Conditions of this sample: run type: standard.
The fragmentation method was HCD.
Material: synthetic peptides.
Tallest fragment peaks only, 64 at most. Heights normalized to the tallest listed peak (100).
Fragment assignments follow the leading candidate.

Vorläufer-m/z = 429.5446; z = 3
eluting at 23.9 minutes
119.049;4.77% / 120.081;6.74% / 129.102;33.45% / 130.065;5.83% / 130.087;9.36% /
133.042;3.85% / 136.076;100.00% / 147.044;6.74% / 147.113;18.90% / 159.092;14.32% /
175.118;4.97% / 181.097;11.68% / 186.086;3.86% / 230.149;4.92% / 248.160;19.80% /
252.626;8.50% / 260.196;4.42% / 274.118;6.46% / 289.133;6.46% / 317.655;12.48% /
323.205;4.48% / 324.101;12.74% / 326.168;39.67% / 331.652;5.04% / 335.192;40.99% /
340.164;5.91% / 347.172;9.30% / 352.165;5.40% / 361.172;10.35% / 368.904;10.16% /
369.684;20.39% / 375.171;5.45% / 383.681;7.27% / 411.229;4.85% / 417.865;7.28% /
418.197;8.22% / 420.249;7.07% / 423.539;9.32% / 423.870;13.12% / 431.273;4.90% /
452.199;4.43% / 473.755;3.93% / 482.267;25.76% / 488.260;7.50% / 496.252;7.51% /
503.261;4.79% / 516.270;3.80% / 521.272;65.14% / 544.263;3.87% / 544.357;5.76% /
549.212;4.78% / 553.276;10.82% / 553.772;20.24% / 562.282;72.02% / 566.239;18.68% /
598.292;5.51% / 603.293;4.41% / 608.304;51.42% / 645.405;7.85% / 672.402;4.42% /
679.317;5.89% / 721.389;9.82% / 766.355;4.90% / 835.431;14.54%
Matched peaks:
y(1) +K: 147.113
y(2) +T: 248.160
y(3) +S: 335.192
y(4) +W: 521.272
y(5) +S: 608.304
y(6) +L: 721.389
y(7) +N: 835.431
y(8)++ +K: 482.267
y(9)++ +C[+57.0215]: 562.282
b(2) +YC[+57.0215]: 324.101
b(3) +K: 452.199
b(4) +N: 566.239
b(5) +L: 679.317
b(5)++: 340.164
b(6) +S: 766.355
b(6)++: 383.681
y(1)-H2O: 129.102
y(1)-NH3: 130.087
y(2)-H2O: 230.149
y(4)-H2O: 503.261
y(4)-NH3++: 252.626
y(8)-NH3++: 473.755
y(9)-H2O++: 553.276
y(9)-NH3++: 553.772
b(4)-NH3: 549.212
b(5)-NH3++: 331.652
b(6)-NH3++: 375.171
p-H2O+++: 423.539
p-NH3+++: 423.870
int SW: 274.118
int C[+57.0215]K: 289.133
Imm-C(cam): 133.042
Imm-Y: 136.076
Hits: {"YC[+57.0215]KNLSWSTK": "99%"}
Precursor error: -0.4 ppm
Observed mass: 1285.612 Da